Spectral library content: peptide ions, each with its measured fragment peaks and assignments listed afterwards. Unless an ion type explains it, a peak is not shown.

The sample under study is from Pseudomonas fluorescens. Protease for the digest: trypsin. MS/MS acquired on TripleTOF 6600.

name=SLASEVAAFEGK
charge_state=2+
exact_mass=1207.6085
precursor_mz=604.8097
       m/z     I(rel) assignment
    86.098          2 immonium L/I
   129.103          1     y1-H2O
   173.129         13         a2
   201.125         14         b2
   204.132          1         y2
   272.162          5         b3
   333.176          1         y3
   470.222          3     b5-H2O
   480.242          4         y4
   488.237          1         b5
   551.276         11         y5
   559.307          1         a6
   569.302          2     b6-H2O
   587.297          2         b6
   622.316         21         y6
   658.340          3         b7
   721.385         17         y7
   729.372          2         b8
   832.431          1     y8-H2O
   850.422          9         y8
   937.462         39         y9
   990.494          2    y10-H2O
  1005.500          4        b10
  1008.501         64        y10
  1208.617        100  precursor
END
Estimated probability: 99%

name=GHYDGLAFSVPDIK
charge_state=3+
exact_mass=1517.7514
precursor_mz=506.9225
       m/z     I(rel) assignment
    86.098          3 immonium L/I
   120.082         22 immonium F
   136.078          1 immonium Y
   195.089          1         b2
   213.089          3 internal PD
   260.199          7         y2
   472.281         65         y4
   473.170          1         b4
   530.198          6         b5
   571.347         16         y5
   615.287          4         a6
   643.284         45         b6
   658.380         90         y6
   686.331          3         a7
   696.315          1     b7-H2O
   714.323        100         b7
   787.436          2     y7-H2O
   805.448         39         y7
   861.389          5         b8
   876.487          4         y8
   930.416          9     b9-H2O
   948.425          5         b9
  1029.496          2    b10-H2O
  1047.506          1        b10
END
Estimated probability: 99%